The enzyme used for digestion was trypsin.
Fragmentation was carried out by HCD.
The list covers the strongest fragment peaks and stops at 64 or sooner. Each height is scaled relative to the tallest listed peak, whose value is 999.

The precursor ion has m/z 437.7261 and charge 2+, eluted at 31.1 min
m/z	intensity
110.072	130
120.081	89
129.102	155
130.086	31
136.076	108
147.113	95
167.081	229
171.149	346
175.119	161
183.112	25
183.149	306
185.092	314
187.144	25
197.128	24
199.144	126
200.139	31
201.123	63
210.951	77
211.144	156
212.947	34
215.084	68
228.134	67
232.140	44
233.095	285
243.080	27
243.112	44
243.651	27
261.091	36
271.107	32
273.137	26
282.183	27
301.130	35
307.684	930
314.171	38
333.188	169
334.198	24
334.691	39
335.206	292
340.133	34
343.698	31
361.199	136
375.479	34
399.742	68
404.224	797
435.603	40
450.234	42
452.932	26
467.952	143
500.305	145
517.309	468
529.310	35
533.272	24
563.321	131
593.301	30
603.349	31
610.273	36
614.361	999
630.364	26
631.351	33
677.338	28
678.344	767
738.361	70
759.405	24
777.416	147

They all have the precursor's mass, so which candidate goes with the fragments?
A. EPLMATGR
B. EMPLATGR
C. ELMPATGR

Option B: EMPLATGR. b and y ions with a match: 4 for A, 8 for B and 4 for C.

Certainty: 0.99
What each peak is: 175.119 y1 | 183.149 internal PL-CO | 211.144 internal PL | 232.140 y2 | 233.095 a2 | 243.080 b2-H2O | 261.091 b2 | 282.183 internal PLA | 307.684 y6++ | 333.188 y3 | 340.133 b3-H2O | 404.224 y4 | 517.309 y5 | 614.361 y6